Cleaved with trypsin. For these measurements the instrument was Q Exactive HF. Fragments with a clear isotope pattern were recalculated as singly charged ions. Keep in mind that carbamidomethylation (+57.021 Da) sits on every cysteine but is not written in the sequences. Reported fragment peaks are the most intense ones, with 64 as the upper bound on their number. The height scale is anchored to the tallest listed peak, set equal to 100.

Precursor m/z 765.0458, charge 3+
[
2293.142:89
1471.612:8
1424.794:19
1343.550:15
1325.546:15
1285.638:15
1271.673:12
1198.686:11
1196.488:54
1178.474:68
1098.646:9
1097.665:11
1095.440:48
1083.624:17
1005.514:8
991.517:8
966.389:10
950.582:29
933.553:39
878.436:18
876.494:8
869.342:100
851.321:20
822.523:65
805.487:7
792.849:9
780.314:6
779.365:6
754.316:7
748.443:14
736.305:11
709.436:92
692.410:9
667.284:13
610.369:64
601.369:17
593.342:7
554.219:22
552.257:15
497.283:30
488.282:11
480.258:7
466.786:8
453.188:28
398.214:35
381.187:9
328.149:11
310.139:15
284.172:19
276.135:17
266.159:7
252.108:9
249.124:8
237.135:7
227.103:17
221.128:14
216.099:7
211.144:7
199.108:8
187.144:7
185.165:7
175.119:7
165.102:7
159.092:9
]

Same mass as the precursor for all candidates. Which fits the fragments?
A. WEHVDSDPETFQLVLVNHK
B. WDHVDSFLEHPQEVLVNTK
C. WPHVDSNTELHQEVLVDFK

Selected: A, WEHVDSDPETFQLVLVNHK.

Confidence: 99%
Assigned peaks: 159.09: imm(W); 199.11: int PE-28; 221.13: int TF-28; 227.10: int PE; 237.14: int HV; 249.12: int TF; 252.11: int NH; 266.16: y2-18; 276.14: int FQ; 284.17: y2; 310.14: int PET-18; 328.15: int PET; 381.19: y3-17; 398.21: y3; 453.19: b3; 480.26: y4-17; 497.28: y4; 552.26: b4; 593.34: y5-17; 610.37: y5; 667.28: b5; 692.41: y6-17; 709.44: y6; 736.31: b12^2+; 754.32: b6; 792.85: b13^2+; 805.49: y7-17; 822.52: y7; 869.34: b7; 933.55: y8-17; 950.58: y8; 966.39: b8; 1095.44: b9; 1178.47: b10-18; 1196.49: b10; 1198.69: y10; 1325.55: b11-18; 1343.55: b11; 1424.79: y12; 1471.61: b12